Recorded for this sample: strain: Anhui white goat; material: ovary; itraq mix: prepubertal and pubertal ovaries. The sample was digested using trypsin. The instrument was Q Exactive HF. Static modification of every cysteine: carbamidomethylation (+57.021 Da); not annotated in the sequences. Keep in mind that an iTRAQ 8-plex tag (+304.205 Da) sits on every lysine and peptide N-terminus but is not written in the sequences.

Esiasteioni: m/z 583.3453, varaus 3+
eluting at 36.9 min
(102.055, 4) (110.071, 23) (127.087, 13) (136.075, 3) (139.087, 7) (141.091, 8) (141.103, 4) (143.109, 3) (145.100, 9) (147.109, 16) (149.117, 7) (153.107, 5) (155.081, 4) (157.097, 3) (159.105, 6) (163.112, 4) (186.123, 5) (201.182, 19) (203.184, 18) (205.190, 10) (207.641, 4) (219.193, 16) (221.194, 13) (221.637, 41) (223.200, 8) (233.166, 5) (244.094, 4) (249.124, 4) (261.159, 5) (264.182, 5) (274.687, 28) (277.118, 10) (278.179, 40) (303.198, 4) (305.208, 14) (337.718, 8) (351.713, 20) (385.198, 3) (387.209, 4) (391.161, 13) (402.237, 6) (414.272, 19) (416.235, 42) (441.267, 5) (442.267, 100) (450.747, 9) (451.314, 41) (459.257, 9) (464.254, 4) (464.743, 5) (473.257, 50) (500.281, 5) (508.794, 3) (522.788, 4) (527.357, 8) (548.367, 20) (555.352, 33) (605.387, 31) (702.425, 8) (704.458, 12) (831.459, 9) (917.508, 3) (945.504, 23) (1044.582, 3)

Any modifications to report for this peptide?
No, nothing to report.

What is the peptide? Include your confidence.
HIFENVVGPK (0.99)

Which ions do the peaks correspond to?
102.055  imm. E
110.071  imm. H
127.087  GP-28 internal
155.081  GP internal
157.097  VG internal
221.637  b1(2+)
233.166  IF-28 internal
249.124  FE-28 internal
261.159  IF internal
274.687  y2(2+)
277.118  FE internal
278.179  b2(2+)
303.198  y3(2+)
305.208  cleaved tag
351.713  b3(2+)
391.161  FEN internal
414.272  a1
416.235  b4(2+)
442.267  b1
451.314  y1
464.254  b5-18(2+)
464.743  b5-17(2+)
473.257  b5(2+)
522.788  b6(2+)
527.357  a2
548.367  y2
555.352  b2
605.387  y3
702.425  b3
704.458  y4
831.459  b4
917.508  a5
945.504  b5
1044.582  b6

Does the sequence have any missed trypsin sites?
No.

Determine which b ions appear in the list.
b1, b2, b3, b4, b5 and b6.

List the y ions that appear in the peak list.
y1, y2, y3 and y4.